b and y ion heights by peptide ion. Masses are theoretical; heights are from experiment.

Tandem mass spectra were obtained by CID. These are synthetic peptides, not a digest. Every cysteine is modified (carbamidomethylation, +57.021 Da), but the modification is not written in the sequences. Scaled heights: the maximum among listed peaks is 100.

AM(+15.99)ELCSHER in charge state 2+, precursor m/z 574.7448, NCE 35
-----
{974.37, 24} b8
{930.41, 85} y7
{845.33, 19} b7
{801.37, 64} y6
{708.27, 5} b6
{688.28, 87} y5
{621.24, 4} b5
{539.23, 100} y8^2
{528.25, 69} y4
{487.69, 27} b8^2
{465.71, 30} y7^2
{461.21, 51} b4
{441.22, 16} y3
{423.17, 20} b7^2
{401.19, 11} y6^2
{348.12, 28} b3
{344.65, 12} y5^2
{304.16, 26} y2
{219.08, 18} b2
{175.12, 18} y1
-----

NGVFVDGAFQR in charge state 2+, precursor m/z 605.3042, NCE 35
-----
{1095.56, 1} y10
{1038.54, 2} y9
{1035.49, 3} b10
{939.47, 100} y8
{907.43, 2} b9
{792.40, 31} y7
{760.36, 4} b8
{693.33, 34} y6
{689.33, 1} b7
{632.30, 7} b6
{578.30, 17} y5
{548.28, 2} y10^2
{521.28, 3} y4
{519.77, 5} y9^2
{517.28, 10} b5
{470.24, 6} y8^2
{450.25, 10} y3
{418.21, 10} b4
{396.70, 1} y7^2
{347.17, 1} y6^2
{303.18, 3} y2
{271.14, 39} b3
{175.12, 1} y1
{172.07, 1} b2
-----

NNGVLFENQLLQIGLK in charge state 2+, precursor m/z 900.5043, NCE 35
-----
{1653.90, 9} b15
{1571.92, 6} y14
{1540.81, 5} b14
{1514.89, 5} y13
{1483.79, 41} b13
{1415.83, 100} y12
{1370.71, 23} b12
{1302.74, 98} y11
{1242.65, 20} b11
{1155.67, 63} y10
{1129.56, 11} b10
{1026.63, 47} y9
{1016.48, 9} b9
{912.59, 13} y8
{888.42, 3} b8
{843.48, 6} y15^2
{786.46, 11} y14^2
{784.53, 23} y7
{774.38, 7} b7
{757.95, 2} y13^2
{708.42, 4} y12^2
{671.45, 33} y6
{651.87, 1} y11^2
{645.34, 5} b6
{558.36, 31} y5
{513.82, 1} y9^2
{498.27, 10} b5
{456.80, 1} y8^2
{430.30, 24} y4
{385.18, 14} b4
{317.22, 22} y3
{286.11, 7} b3
{260.20, 1} y2
-----

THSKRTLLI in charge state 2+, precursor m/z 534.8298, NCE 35
-----
{967.60, 1} y8
{937.56, 6} b8
{830.55, 94} y7
{824.47, 8} b7
{743.51, 25} y6
{711.39, 3} b6
{615.42, 10} y5
{610.34, 4} b5
{484.31, 38} y8^2
{469.28, 100} b8^2
{459.32, 4} y4
{454.24, 6} b4
{415.78, 3} y7^2
{412.74, 21} b7^2
{372.26, 2} y6^2
{358.27, 1} y3
{356.20, 1} b6^2
{326.15, 7} b3
{308.21, 8} y5^2
{305.67, 1} b5^2
{245.19, 9} y2
{239.11, 55} b2
-----

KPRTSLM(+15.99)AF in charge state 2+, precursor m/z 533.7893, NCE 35
-----
{938.48, 27} y8
{901.49, 7} b8
{841.42, 6} y7
{830.46, 17} b7
{685.32, 2} y6
{683.42, 17} b6
{584.27, 1} y5
{570.34, 2} b5
{497.24, 2} y4
{483.30, 3} b4
{469.74, 6} y8^2
{451.25, 100} b8^2
{421.22, 1} y7^2
{415.73, 62} b7^2
{384.16, 52} y3
{382.26, 4} b3
{342.21, 2} b6^2
{285.67, 1} b5^2
{242.16, 1} b4^2
{237.12, 12} y2
{226.15, 3} b2
{166.09, 8} y1
-----

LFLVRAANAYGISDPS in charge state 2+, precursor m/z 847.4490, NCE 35
-----
{1491.80, 100} b14
{1433.74, 2} y14
{1376.77, 30} b13
{1320.65, 4} y13
{1289.74, 98} b12
{1221.59, 9} y12
{1176.65, 21} b11
{1119.63, 94} b10
{1065.48, 6} y11
{994.45, 4} y10
{956.57, 60} b9
{923.41, 15} y9
{885.53, 33} b8
{809.37, 20} y8
{794.93, 10} b15^2
{790.91, 1} y15^2
{771.49, 35} b7
{746.40, 52} b14^2
{738.33, 46} y7
{717.37, 4} y14^2
{700.45, 7} b6
{688.89, 4} b13^2
{660.83, 2} y13^2
{645.37, 21} b12^2
{629.41, 16} b5
{611.30, 1} y12^2
{588.83, 9} b11^2
{575.27, 31} y6
{560.32, 1} b10^2
{518.25, 7} y5
{478.79, 1} b9^2
{473.31, 2} b4
{443.27, 1} b8^2
{405.16, 15} y4
{374.24, 3} b3
{318.13, 8} y3
{261.16, 1} b2
-----

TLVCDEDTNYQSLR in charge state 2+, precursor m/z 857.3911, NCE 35
-----
{1499.64, 4} y12
{1426.58, 2} b12
{1400.57, 14} y11
{1339.55, 4} b11
{1240.54, 24} y10
{1211.49, 2} b10
{1125.52, 15} y9
{1048.43, 6} b9
{996.47, 15} y8
{934.38, 3} b8
{881.45, 9} y7
{780.40, 12} y6
{750.33, 100} y12^2
{718.31, 4} b6
{666.36, 7} y5
{589.27, 4} b5
{503.29, 4} y4
{474.24, 18} b4
{375.24, 10} y3
{314.21, 1} b3
{288.20, 1} y2
-----

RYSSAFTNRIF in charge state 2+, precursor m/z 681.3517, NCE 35
-----
{1205.59, 9} y10
{1196.62, 2} b10
{1042.53, 6} y9
{955.50, 4} y8
{927.43, 6} b8
{868.47, 2} y7
{813.39, 5} b7
{797.43, 2} y6
{712.34, 9} b6
{650.36, 5} y5
{603.30, 1} y10^2
{598.81, 100} b10^2
{565.27, 5} b5
{549.31, 2} y4
{542.27, 58} b9^2
{494.24, 3} b4
{478.25, 1} y8^2
{464.22, 1} b8^2
{435.27, 1} y3
{407.20, 2} b3
{407.20, 2} b7^2
{356.67, 1} b6^2
{320.17, 1} b2
{283.14, 1} b5^2
{279.17, 1} y2
-----

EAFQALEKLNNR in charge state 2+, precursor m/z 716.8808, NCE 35
-----
{1258.64, 4} b11
{1232.67, 2} y10
{1144.60, 6} b10
{1085.61, 16} y9
{1030.56, 16} b9
{957.55, 79} y8
{917.47, 3} b8
{886.51, 89} y7
{789.38, 15} b7
{773.43, 87} y6
{660.34, 10} b6
{652.36, 35} y11^2
{644.38, 100} y5
{629.82, 1} b11^2
{616.84, 76} y10^2
{547.25, 16} b5
{543.31, 15} y9^2
{516.29, 68} y4
{515.78, 1} b9^2
{479.28, 10} y8^2
{476.21, 7} b4
{459.24, 5} b8^2
{443.76, 4} y7^2
{403.20, 37} y3
{387.22, 1} y6^2
{348.16, 6} b3
{289.16, 6} y2
{201.09, 1} b2
-----